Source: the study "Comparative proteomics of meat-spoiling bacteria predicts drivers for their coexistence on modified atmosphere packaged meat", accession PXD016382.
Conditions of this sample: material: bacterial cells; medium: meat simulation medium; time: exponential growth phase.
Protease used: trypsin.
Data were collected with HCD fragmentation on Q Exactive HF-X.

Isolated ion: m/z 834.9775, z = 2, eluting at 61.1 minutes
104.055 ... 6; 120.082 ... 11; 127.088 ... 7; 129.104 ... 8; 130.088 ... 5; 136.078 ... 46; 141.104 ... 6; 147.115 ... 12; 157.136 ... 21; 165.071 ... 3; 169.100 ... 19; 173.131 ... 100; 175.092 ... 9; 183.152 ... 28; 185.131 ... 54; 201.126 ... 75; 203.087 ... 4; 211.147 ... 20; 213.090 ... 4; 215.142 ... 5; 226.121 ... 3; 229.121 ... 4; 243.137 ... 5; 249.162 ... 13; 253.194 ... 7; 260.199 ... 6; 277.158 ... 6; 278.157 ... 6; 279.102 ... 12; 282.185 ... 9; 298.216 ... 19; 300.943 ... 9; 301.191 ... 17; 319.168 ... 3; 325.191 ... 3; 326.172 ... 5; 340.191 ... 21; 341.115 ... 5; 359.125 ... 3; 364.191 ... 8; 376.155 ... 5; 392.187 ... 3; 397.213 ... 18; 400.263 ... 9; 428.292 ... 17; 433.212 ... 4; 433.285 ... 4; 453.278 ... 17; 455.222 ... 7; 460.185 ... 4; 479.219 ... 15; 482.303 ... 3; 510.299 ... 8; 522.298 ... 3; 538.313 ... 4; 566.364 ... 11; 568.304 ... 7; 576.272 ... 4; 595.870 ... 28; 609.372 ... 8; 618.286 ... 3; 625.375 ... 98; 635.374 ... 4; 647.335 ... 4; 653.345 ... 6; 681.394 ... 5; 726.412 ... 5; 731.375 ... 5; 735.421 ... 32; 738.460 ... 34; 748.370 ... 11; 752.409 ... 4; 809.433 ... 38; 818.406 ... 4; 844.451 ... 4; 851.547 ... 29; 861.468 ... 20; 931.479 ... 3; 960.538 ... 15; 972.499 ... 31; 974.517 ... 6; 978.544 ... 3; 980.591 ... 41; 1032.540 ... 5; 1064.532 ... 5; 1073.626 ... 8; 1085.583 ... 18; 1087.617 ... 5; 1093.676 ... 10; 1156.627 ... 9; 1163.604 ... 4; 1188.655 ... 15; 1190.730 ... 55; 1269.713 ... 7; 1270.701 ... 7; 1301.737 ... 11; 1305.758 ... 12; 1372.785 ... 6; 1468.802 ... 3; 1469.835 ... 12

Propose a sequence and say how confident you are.
SIYDPIELLPQVGPK
Confidence in the match: firm, 99%
Alternative assignments: -

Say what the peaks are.
173.131 (a2), 625.375 (y6), 201.126 (b2), 1190.730 (y11), 136.078 (immonium Y), 980.591 (y9), 738.460 (y7), 851.547 (y8), 183.152 (internal-PI-28), 595.870 (y11^2), 340.191 (internal-PIE), 211.147 (internal-PI), 453.278 (internal-PIEL), 301.191 (y3), 479.219 (b4), 249.162 (internal-IY-28), 1305.758 (y12), 147.115 (y1), 279.102 (internal-YD), 566.364 (internal-PIELL), 1093.676 (y10), 400.263 (y4), 364.191 (b3), 129.104 (y1-18), 455.222 (internal-DPIE), 277.158 (internal-IY), 130.088 (y1-17), 243.137 (internal-IE), 215.142 (internal-IE-28), 326.172 (internal-DPI), 376.155 (internal-YDP), 213.090 (internal-DP), 576.272 (b5), 818.406 (b7), 226.121 (internal-PQ), 325.191 (internal-PQV), 392.187 (internal-IYD)